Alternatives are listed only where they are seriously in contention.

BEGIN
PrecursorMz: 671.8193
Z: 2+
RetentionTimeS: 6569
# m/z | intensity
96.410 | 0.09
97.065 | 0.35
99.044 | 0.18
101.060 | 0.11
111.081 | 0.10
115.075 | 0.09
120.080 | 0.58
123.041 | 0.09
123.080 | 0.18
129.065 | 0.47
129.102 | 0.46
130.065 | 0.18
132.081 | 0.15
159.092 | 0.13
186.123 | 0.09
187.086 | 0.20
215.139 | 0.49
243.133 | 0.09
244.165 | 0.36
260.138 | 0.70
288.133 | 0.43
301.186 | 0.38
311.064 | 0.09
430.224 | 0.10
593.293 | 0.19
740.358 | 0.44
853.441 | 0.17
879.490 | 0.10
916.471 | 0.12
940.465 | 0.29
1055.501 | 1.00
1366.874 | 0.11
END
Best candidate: TWDSLFYEGPK
Reliability: confident, 99%
Other possibilities: none in contention
Modifications: none
Molecular formula: C64H87N13O19
Precursor mass error: -0.1 ppm
Intensity explained: 58%
Backbone bonds with an ion: 7 of 10
Precursor neutral mass: 1341.624 Da
Ion assignments: 120.080 -> Imm-F; 129.102 -> y1-H2O; 159.092 -> Imm-W; 244.165 -> y2; 260.138 -> a2; 288.133 -> b2; 301.186 -> y3; 430.224 -> y4; 593.293 -> y5; 740.358 -> y6; 853.441 -> y7; 1055.501 -> y9

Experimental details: Sample organism: Chlamydomonas reinhardtii. The proteins had been digested by trypsin. These spectra were measured on Orbitrap Fusion.